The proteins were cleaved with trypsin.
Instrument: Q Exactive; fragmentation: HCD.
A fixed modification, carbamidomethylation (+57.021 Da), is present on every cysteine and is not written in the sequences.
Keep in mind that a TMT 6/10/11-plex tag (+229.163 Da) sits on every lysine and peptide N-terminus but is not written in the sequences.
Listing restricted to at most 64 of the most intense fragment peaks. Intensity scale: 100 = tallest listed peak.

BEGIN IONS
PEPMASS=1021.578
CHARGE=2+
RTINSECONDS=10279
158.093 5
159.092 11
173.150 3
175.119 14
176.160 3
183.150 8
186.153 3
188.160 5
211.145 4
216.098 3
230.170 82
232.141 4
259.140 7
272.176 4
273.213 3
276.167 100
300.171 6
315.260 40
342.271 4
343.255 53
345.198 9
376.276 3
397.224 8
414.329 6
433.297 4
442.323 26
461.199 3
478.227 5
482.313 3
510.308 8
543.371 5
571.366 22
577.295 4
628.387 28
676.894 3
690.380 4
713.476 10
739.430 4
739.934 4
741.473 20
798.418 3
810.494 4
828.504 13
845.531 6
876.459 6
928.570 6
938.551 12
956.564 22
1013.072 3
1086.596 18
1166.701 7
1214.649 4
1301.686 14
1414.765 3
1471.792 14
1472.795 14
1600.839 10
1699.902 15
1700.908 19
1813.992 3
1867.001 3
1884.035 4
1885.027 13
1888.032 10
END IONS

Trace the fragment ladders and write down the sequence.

At charge 2+, a precursor m/z of 1021.578 gives a neutral mass of 2041.141 Da.

The y series goes from the C-terminus, and its starting value is water plus a proton (19.018):
y1 175.119: +156.101 = R
y2 276.167: +101.048 = T
y4 478.227: +202.060 = perhaps A + M, or D + S (order unknown)
y5 577.295: +99.068 = V
y6 690.380: +113.085 = L/I
y7 876.459: +186.079 = W
y9 1086.596: +210.137 = perhaps L/I + P (order unknown)
y10 1214.649: +128.053 = Q
y11 1301.686: +87.037 = S
y12 1414.765: +113.079 = L/I
y13 1471.792: +57.027 = G
y14 1600.839: +129.047 = E
y15 1699.902: +99.063 = V
From the last y ion to the whole peptide (MH+): 342.25 = L/I with the terminal +229.16

b series | from N-terminus | start H+ (1.007):
b1 343.255: +342.248 = L/I with the terminal +229.16
b2 442.323: +99.068 = V
b3 571.366: +129.043 = E
b4 628.387: +57.021 = G
b5 741.473: +113.086 = L/I
b6 828.504: +87.031 = S
b7 956.564: +128.060 = Q
b9 1166.701: +210.137 = perhaps L/I + P (order unknown)

Result: LVEGLSQ{210.137}WLV{202.060}TR, incomplete where a mass is shown. Each L may be isoleucine.

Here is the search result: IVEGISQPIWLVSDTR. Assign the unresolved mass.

- PI: calculated 210.137, observed 210.137
- SD: calculated 202.059, observed 202.060
Whole peptide: calculated 2041.141 Da, measured 2041.141.

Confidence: secure
Assignments: {"276.167": "y2", "230.170": "tag ion", "343.255": "b1", "315.260": "a1", "628.387": "b4", "442.323": "b2", "956.564": "b7", "571.366": "b3", "741.473": "b5", "1700.908": "y15 13C", "1086.596": "y9", "1699.902": "y15", "1301.686": "y11", "1472.795": "y13 13C", "1471.792": "y13", "175.119": "y1", "828.504": "b6", "938.551": "b7-H2O", "159.092": "imm. W", "713.476": "a5", "1600.839": "y14", "397.224": "internal-PIW", "183.150": "internal-PI-CO", "510.308": "internal-PIWL", "1166.701": "b9", "259.140": "y2-NH3", "928.570": "a7", "876.459": "y7", "300.171": "internal-IW", "414.329": "a2", "543.371": "a3", "158.093": "y1-NH3", "478.227": "y4", "810.494": "b6-H2O", "211.145": "internal-PI", "1214.649": "y10", "577.295": "y5", "272.176": "internal-IW-CO", "690.380": "y6", "1013.072": "p-NH3²⁺", "461.199": "y4-NH3", "1414.765": "y12", "216.098": "internal-SQ"}